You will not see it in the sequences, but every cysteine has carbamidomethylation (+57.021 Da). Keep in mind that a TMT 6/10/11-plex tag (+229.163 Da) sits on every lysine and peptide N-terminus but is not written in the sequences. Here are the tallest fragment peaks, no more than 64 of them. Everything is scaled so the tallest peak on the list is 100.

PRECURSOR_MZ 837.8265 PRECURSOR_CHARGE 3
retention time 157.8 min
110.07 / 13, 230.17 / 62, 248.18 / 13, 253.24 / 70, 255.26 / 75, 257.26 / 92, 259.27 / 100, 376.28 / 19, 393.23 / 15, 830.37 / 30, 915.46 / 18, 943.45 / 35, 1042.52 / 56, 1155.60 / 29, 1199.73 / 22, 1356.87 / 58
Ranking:
* YYGCGLVIPNKLEGIK - 90%
Cleavages seen: 6 of 15; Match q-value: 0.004; Protein match: Arsenite methyltransferase (MGAL_10B025177, A0A8B6F131); Position in protein: 59-74; Species: Mytilus galloprovincialis; Neutral mass: 2510.458 Da
Interpreted peaks: 376.28 y1; 1356.87 y8; 393.23 b1; 830.37 b5; 943.45 b6; 1042.52 b7; 1155.60 b8; 915.46 a6; 230.17 whole tag

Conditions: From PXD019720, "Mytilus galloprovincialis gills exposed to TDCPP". Material from Mytilus galloprovincialis was analysed. Sample conditions: run type: fraction series; material: gills; mixed conditions: control, solvent control (acetone) and TDCPP 10 µg/L at 7 and 28 days; extract: high pH reversed-phase peptide fraction; fraction: fraction 8. Digestion: trypsin. MS instrument: LTQ Orbitrap Elite.